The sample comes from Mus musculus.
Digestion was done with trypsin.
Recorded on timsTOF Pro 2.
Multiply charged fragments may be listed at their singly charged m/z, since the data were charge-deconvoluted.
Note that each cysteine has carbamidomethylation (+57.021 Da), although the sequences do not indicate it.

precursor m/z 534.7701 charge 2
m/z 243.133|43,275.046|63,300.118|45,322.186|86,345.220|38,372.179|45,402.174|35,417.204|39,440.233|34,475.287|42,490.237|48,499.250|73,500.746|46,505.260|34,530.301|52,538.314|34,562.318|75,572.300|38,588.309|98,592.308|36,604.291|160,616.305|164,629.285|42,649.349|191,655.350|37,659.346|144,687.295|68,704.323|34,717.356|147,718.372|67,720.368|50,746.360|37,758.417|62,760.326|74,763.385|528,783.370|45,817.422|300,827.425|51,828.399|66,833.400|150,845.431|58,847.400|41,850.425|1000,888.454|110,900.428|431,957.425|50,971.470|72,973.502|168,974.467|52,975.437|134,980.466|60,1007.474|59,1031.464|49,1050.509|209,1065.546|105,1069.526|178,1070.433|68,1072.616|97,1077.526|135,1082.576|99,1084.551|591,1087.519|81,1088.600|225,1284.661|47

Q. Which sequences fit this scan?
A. AFSNSSNLTK
Chance of being right: 0.99

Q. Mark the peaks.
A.
  475.287 y4
  562.318 y5
  649.349 y6
  763.385 y7
  850.425 y8
  499.250 y9(2+)
  746.360 y7-NH3
  833.400 y8-NH3
  417.204 y8-NH3(2+)
  980.466 y9-NH3
  402.174 b4-H2O

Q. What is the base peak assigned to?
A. That's y8 at m/z 850.425, in other words the last 8 residues (SNSSNLTK), charge 1+.

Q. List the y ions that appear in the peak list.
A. y4, y5, y6, y7, y8 and y9.

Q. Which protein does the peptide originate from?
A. Zinc finger and SCAN domain-containing protein 21 (Zscan21, Q07231), residues 367 to 376.

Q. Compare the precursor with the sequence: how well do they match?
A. Calculated m/z 534.7696 implies an error of +0.9 ppm.